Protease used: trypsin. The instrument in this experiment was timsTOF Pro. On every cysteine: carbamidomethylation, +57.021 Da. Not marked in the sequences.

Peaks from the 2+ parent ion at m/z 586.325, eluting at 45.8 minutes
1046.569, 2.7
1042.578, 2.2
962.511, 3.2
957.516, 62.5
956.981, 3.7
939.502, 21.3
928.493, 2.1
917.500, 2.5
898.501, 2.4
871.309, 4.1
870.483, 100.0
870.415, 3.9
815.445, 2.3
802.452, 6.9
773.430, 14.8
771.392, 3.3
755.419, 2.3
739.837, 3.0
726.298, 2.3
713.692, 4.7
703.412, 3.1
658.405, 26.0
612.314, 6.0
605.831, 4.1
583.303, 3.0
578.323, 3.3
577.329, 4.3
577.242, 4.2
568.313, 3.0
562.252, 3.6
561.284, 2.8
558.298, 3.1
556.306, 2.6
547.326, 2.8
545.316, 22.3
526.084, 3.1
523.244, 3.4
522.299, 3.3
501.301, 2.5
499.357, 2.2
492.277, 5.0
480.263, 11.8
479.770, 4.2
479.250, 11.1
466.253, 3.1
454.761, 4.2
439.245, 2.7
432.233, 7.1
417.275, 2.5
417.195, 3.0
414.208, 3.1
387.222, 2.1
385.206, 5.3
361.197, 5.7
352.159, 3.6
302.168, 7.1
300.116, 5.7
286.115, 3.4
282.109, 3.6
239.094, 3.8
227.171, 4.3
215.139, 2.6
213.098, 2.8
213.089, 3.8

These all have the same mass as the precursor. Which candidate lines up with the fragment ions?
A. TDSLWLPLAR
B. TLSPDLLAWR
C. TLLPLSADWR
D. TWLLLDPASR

It's B: TLSPDLLAWR. b and y ions with a match: 1 for A, 10 for B, 3 for C and 0 for D.

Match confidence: 0.99
What each peak is:
361.197 y2
432.233 y3
545.316 y4
658.405 y5
773.430 y6
387.222 y6^2+
870.483 y7
957.516 y8
215.139 b2
302.168 b3
755.419 y6-H2O
939.502 y8-H2O
577.329 precursor-H2O^2+
213.089 int(PD)